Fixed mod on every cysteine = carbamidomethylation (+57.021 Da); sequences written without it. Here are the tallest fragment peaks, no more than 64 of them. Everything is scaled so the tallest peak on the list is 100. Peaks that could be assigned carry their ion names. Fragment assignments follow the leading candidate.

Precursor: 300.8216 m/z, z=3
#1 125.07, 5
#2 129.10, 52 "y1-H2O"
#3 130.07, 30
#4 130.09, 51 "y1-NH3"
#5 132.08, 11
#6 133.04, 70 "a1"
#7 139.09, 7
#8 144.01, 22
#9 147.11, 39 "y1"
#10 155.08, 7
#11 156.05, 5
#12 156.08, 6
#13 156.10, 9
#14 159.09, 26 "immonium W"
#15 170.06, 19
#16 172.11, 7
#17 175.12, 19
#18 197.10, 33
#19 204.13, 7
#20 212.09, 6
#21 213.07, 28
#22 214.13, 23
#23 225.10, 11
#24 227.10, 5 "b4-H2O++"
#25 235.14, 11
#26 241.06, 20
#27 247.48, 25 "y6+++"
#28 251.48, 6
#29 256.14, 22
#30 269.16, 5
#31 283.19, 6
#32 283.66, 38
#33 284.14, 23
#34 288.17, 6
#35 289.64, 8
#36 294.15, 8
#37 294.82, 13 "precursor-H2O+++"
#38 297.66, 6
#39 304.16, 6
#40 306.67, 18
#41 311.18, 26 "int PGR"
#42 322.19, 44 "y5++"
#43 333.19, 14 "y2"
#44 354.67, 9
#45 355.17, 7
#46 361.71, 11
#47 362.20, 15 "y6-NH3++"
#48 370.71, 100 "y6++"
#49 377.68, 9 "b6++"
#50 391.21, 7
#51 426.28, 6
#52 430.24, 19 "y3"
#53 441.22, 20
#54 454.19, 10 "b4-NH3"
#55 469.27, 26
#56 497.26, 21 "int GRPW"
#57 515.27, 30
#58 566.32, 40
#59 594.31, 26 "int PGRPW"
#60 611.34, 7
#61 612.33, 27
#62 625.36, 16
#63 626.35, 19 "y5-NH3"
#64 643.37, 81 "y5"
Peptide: CPGRPWK
P(correct): 99%
Alternatives: nothing close
Mods: only the fixed ones | Formula: C40H61N13O9S | Residues whose order the peaks leave open: G3-R4

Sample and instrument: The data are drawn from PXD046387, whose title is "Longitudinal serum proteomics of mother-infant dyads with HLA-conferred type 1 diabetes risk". The sample originates from Homo sapiens. Sample details: material: cord blood serum; clinical group: HLA-conferred type 1 diabetes risk; time: birth. Protein cleavage by trypsin. Tandem mass spectra were obtained on Q Exactive HF by means of HCD fragmentation.